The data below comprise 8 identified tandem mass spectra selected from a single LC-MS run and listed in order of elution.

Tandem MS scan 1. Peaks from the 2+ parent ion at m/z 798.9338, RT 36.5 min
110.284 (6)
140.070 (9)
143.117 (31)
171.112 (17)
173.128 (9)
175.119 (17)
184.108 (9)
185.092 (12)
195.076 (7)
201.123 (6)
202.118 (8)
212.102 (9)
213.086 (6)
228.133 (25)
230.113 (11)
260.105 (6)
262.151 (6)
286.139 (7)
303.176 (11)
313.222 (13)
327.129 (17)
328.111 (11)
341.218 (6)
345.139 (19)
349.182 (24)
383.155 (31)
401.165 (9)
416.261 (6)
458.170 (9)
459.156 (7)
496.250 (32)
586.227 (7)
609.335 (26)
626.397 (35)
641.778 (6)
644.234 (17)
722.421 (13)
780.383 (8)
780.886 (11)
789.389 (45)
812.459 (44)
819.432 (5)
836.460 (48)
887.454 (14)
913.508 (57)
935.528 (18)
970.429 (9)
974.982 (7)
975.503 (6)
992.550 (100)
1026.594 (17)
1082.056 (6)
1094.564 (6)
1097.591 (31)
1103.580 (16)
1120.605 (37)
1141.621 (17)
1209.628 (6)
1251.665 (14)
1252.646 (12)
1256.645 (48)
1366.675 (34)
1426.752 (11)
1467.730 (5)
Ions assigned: y1 +R at 175.12; y2 +Q at 303.18; y3 +I at 416.26; y5 +PL at 626.40; y7 +GE at 812.46; y8 +T at 913.51; y9 +L at 1026.59; y10 +D at 1141.62; y11 +D at 1256.65; y13 +GI at 1426.75; b2 +AV at 171.11; b3 +G at 228.13; b4 +I at 341.22; a2 at 143.12; a4 at 313.22; internal GID at 286.14; internal GIDD at 401.17
First choice: AVGIDDLTGEPLIQR - 99%

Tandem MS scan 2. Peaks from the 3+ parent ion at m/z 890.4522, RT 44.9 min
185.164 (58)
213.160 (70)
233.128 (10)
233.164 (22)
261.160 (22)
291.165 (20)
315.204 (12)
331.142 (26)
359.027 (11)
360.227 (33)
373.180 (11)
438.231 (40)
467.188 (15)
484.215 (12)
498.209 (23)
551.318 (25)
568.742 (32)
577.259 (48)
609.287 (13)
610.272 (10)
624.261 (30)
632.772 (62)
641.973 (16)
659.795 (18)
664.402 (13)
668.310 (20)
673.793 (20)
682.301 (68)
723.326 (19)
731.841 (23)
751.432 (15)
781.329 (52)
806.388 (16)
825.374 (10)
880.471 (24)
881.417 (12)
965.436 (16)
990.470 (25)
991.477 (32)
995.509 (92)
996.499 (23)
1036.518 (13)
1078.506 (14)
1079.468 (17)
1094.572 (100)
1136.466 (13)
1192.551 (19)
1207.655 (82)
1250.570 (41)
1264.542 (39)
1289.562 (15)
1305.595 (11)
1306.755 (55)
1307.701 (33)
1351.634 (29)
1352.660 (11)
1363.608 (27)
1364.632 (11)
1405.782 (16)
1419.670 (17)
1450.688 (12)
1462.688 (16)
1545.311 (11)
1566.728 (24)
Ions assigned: y3 +GSK at 291.17; y4 +F at 438.23; y5 +L at 551.32; y6 +L at 664.40; y7 +S at 751.43; y8 +E at 880.47; y9 +D at 995.51; y10 +V at 1094.57; y11 +L at 1207.66; y13 +VV at 1405.78; b4 at 498.21; b7 +PGE at 781.33; b10 +PSN at 1079.47; b11 +G at 1136.47; b11^2+ at 568.74; b12 +Q at 1264.54; b12^2+ at 632.77; b13 +V at 1363.61; b13^2+ at 682.30; b14 +V at 1462.69; b14^2+ at 731.84; b5-H2O at 577.26; b12-NH3^2+ at 624.26; b13-NH3^2+ at 673.79; b14-NH3^2+ at 723.33; internal VL-CO at 185.16; internal VL at 213.16; internal LF-CO at 233.16; internal LF at 261.16; internal PSNGQ at 484.22
First choice: SC[+57.0215]LHPGEPSNGQVVLVDESLLFGSK - 90%

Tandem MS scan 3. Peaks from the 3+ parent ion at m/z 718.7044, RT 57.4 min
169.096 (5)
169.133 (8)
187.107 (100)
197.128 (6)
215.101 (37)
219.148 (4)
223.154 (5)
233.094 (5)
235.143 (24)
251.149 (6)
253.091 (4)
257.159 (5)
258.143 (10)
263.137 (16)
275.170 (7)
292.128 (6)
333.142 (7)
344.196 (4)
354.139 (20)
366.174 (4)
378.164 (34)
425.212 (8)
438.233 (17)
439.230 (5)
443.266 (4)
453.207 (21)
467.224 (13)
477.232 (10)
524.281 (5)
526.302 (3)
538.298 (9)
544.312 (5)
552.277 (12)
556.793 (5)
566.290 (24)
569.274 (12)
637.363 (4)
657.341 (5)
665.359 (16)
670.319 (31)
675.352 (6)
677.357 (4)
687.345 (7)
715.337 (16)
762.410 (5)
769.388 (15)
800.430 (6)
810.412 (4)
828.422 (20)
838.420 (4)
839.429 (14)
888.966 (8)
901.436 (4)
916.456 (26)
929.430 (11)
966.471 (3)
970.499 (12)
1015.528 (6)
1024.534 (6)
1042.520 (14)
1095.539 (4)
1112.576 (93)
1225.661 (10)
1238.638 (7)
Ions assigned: y2 +QK at 275.17; y3 +Y at 438.23; y4 +M at 569.27; y5 +T at 670.32; y6 +V at 769.39; y7 +F at 916.46; y8 +V at 1015.53; y9 +P at 1112.58; y9^2+ at 556.79; y10 +I at 1225.66; y14^2+ at 839.43; y15^2+ +V at 888.97; y16^2+ +Y at 970.50; b2 +DV at 215.10; b3 +Y at 378.16; b4 +V at 477.23; b8 at 929.43; b9 +I at 1042.52; b11 +PV at 1238.64; y2-H2O at 257.16; y2-NH3 at 258.14; y9-NH3 at 1095.54; a2 at 187.11; a8 at 901.44; internal PV-CO at 169.13; internal PV at 197.13; internal HI-CO at 223.15; internal TM at 233.09; internal VY-CO at 235.14; internal HI at 251.15; internal DH at 253.09; internal VY at 263.14; internal YQ at 292.13; internal PVF at 344.20; internal TDH at 354.14; internal DHI at 366.17; internal PVFV at 443.27; internal VTDH at 453.21; internal TDHI at 467.22; internal PVFVT at 544.31; internal PVFVTM at 675.35
First choice: DVYVVTDHIPVFVTMYQK - 99%

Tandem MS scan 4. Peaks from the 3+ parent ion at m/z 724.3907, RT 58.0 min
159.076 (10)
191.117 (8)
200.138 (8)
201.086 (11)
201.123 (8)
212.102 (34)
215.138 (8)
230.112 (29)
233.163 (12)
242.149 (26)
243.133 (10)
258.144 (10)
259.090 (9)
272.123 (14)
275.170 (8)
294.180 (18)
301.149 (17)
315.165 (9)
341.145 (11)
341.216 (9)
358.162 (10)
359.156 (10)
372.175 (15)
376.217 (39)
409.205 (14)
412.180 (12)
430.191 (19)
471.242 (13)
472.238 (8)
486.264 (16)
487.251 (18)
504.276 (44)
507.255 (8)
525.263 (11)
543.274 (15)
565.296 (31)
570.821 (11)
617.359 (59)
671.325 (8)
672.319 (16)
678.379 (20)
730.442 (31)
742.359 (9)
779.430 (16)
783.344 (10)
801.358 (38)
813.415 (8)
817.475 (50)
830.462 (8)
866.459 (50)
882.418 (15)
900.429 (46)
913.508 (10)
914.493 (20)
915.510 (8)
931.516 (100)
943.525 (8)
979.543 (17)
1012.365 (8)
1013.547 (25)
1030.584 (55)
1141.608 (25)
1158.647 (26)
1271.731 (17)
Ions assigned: y2 +QK at 275.17; y3 +T at 376.22; y4 +Q at 504.28; y5 +I at 617.36; y6 +L at 730.44; y7 +S at 817.48; y8 +N at 931.52; y9 +V at 1030.58; y10 +Q at 1158.65; y11 +L at 1271.73; b2 +AS at 159.08; b3 +A at 230.11; b4 +A at 301.15; b5 +E at 430.19; b6 +L at 543.27; b7 +E at 672.32; b8 +E at 801.36; b9 +V at 900.43; y2-NH3 at 258.14; y4-H2O at 486.26; y4-NH3 at 487.25; y8-H2O at 913.51; y8-NH3 at 914.49; y10-NH3 at 1141.61; y10-H2O^2+ at 570.82; b3-H2O at 212.10; b5-H2O at 412.18; b6-H2O at 525.26; b8-H2O at 783.34; b9-H2O at 882.42; internal AE at 201.09; internal SL at 201.12; internal EL-CO at 215.14; internal LQ at 242.15; internal EL at 243.13; internal EE at 259.09; internal AAE at 272.12; internal NSL at 315.17; internal VLQ at 341.22; internal EEV at 358.16; internal SAAE at 359.16; internal ELE at 372.18; internal LEEV at 471.24
First choice: ASAAELEEVLQVNSLIQTQK - 99%
Probably co-isolated: FADDTYTESYISTIGVDFK (3+, m/z 724.67): y2 at 294.18; y3 at 409.21; y5 at 565.30; y6 at 678.38; y7 at 779.43; y8 at 866.46; y9 at 979.54

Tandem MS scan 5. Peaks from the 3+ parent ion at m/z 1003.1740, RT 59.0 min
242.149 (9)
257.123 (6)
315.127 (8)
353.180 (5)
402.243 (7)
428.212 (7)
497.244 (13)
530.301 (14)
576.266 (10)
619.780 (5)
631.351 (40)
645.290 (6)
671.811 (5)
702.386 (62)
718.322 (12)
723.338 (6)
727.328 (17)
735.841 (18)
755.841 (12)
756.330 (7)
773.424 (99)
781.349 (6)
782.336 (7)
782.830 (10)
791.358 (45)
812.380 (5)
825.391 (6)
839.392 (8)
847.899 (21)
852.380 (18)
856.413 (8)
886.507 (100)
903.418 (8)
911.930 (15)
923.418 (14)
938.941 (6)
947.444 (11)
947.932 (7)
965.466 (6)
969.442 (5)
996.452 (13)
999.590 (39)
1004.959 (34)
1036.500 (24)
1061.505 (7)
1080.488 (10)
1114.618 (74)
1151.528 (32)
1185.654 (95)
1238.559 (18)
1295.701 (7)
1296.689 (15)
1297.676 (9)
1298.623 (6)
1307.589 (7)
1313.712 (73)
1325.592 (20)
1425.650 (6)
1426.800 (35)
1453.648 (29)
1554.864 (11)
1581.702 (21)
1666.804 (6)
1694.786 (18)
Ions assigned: y3 +NLR at 402.24; y4 +Q at 530.30; y5 +T at 631.35; y6 +A at 702.39; y7 +A at 773.42; y8 +L at 886.51; y9 +I at 999.59; y10 +D at 1114.62; y11 +A at 1185.65; y12 +Q at 1313.71; y13 +L at 1426.80; y14 +Q at 1554.86; b5 at 497.24; b7 +PE at 723.34; b8 +E at 852.38; b9 +A at 923.42; b10 +L at 1036.50; b11 +D at 1151.53; b11^2+ at 576.27; b12 +S at 1238.56; b12^2+ at 619.78; b13 +S at 1325.59; b14 +Q at 1453.65; b14^2+ at 727.33; b15 +Q at 1581.70; b15^2+ at 791.36; b16 +L at 1694.79; b16^2+ at 847.90; b17^2+ +Q at 911.93; b18^2+ +A at 947.44; b19^2+ +D at 1004.96; b20^2+ +I at 1061.51; y12-H2O at 1295.70; y12-NH3 at 1296.69; b13-H2O at 1307.59; b14-H2O^2+ at 718.32; b16-NH3^2+ at 839.39; b17-NH3^2+ at 903.42; b18-NH3^2+ at 938.94; b19-NH3^2+ at 996.45; a14 at 1425.65; a16 at 1666.80; internal QL at 242.15; internal QQ at 257.12; internal QAD at 315.13; internal LQAD at 428.21
First choice: APDGRPEEALDSSQQLQADILAATQNLR - 99%

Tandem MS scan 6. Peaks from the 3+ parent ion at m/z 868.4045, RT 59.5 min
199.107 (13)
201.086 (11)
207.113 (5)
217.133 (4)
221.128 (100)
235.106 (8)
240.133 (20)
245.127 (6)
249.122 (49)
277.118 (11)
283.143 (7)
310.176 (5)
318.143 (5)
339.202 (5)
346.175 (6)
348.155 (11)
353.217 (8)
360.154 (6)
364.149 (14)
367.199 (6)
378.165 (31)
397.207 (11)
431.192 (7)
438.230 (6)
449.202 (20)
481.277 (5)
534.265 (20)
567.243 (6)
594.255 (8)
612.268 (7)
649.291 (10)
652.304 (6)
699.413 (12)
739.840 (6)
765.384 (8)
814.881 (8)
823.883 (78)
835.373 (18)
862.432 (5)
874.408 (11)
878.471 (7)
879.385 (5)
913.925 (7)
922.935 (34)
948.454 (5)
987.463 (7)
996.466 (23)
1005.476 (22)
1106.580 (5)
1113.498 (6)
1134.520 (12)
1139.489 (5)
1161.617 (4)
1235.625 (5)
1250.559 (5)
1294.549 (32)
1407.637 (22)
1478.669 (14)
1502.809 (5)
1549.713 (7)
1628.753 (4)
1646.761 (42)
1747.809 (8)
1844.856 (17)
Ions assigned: y2 +YK at 310.18; y3 +S at 397.21; y3^2+ at 199.11; y4 +H at 534.27; y5 +D at 649.29; y6 +W at 835.37; y7 +I at 948.45; y8 +G at 1005.48; y9 +E at 1134.52; y10 +C[+57.0215] at 1294.55; y11 +L at 1407.64; y12 +A at 1478.67; y12^2+ at 739.84; y13 +A at 1549.71; y14 +P at 1646.76; y14^2+ at 823.88; y15 +T at 1747.81; y15^2+ at 874.41; y16 +P at 1844.86; y16^2+ at 922.94; y17^2+ +F at 996.47; b2 +TF at 249.12; b3 +E at 378.17; b4 +A at 449.20; b5 +Y at 612.27; y8-H2O at 987.46; y14-H2O at 1628.75; y14-H2O^2+ at 814.88; y16-H2O^2+ at 913.93; b3-H2O at 360.15; b4-H2O at 431.19; b5-H2O at 594.26; a2 at 221.13; internal EA at 201.09; internal AY-CO at 207.11; internal FP-CO at 217.13; internal AY at 235.11; internal PAA at 240.13; internal FP at 245.13; internal FE at 277.12; internal FPT at 346.18; internal FEA at 348.16; internal PAAL at 353.22; internal EAY at 364.15; internal PTPA at 367.20
First choice: TFEAYFPTPAALC[+57.0215]EGIWDHSYK - 99%

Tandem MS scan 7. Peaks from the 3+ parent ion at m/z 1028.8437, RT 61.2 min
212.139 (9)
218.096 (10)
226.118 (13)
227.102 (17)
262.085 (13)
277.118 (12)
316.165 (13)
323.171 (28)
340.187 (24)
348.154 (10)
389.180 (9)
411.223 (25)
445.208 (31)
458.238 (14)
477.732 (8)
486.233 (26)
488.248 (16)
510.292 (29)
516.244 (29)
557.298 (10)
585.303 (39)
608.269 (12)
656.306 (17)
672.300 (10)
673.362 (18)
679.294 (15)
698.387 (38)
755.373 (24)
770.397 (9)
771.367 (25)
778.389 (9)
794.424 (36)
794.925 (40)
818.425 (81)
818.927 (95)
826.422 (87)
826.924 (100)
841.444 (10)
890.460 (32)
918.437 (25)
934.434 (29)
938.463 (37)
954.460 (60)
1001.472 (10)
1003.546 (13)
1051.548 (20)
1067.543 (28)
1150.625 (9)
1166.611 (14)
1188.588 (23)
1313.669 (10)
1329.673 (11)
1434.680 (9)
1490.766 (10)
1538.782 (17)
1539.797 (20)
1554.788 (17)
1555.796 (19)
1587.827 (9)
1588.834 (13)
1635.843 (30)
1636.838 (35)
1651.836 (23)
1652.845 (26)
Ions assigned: y8 at 954.46; y8^2+ at 477.73; y9 +L at 1067.54; y10 +V at 1166.61; y11 +Y at 1329.67; y13 +PQ at 1554.79; y14 +P at 1651.84; y14^2+ at 826.42; b6 at 656.31; b7 +V at 755.37; b8 +Y at 918.44; y8-CH4SO at 890.46; y9-CH4SO at 1003.55; y14-CH4SO^2+ at 794.42; a2 at 218.10; internal PAF at 316.17; internal PPQ at 323.17; internal PEI at 340.19; internal AFE at 348.15; internal PQY at 389.18; internal PEIA at 411.22; internal PAFE at 445.21; internal PPQY at 486.23; internal PQYV at 488.25; internal PEIAV at 510.29; internal PAFEA at 516.24; internal PPQYV at 585.30; internal PPQYVL at 698.39; y14-CH4SO^2+ M+1 at 794.93; y14^2+ M+1 at 826.92; y13 M+1 at 1555.80; y14 M+1 at 1652.85
First choice: NMPEIAVYPAFEAPPQYVLPTYEM[+15.9949]AVK - 85%

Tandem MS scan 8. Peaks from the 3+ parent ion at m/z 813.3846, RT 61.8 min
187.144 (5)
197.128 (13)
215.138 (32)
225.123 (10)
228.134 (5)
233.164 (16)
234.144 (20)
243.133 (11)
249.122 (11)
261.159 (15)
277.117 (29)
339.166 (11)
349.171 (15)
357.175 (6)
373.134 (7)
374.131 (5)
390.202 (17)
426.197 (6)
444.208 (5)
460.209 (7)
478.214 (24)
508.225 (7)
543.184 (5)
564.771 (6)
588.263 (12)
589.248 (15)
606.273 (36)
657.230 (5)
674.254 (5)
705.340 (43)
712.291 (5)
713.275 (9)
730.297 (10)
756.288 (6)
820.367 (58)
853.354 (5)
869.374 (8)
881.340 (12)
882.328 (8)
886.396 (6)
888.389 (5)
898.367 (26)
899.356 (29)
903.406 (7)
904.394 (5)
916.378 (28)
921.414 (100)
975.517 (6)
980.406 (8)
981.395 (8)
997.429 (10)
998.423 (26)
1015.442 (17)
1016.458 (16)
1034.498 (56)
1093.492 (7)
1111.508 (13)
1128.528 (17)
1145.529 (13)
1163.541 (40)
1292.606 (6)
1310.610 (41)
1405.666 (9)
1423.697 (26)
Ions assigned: y2 +SK at 234.14; y3 +D at 349.17; y4 +E at 478.21; y5 +Q at 606.27; y6 +V at 705.34; y7 +D at 820.37; y8 +T at 921.41; y9 +L at 1034.50; y10 +E at 1163.54; y11 +F at 1310.61; y12 +L at 1423.70; b2 +EL at 243.13; b3 +N at 357.18; b4 +S at 444.21; b7 +GDN at 730.30; b8 +W at 916.38; b9 +V at 1015.44; b10 +L at 1128.53; y5-H2O at 588.26; y5-NH3 at 589.25; y8-H2O at 903.41; y8-NH3 at 904.39; y10-H2O at 1145.53; y11-H2O at 1292.61; b2-H2O at 225.12; b3-H2O at 339.17; b4-H2O at 426.20; b7-H2O at 712.29; b7-NH3 at 713.28; b8-H2O at 898.37; b8-NH3 at 899.36; b9-H2O at 997.43; b9-NH3 at 998.42; b10-NH3 at 1111.51; a2 at 215.14; internal LN at 228.13; internal LF-CO at 233.16; internal FE-CO at 249.12; internal LF at 261.16; internal FE at 277.12; internal QED at 373.13; internal NSGD at 374.13; internal LFE at 390.20
First choice: ELNSGDNWVLFELTDVQEDSK - 99%

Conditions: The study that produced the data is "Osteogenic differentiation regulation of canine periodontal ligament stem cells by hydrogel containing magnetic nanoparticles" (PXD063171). In terms of species, the sample is from Canis lupus lupus. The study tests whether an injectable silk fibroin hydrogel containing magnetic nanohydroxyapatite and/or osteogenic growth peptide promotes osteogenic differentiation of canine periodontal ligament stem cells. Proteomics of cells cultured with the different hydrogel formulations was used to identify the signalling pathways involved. Conditions of this sample: material: periodontal ligament stem cells. Enzyme used for proteolysis: trypsin. The instrument in this experiment was Q Exactive.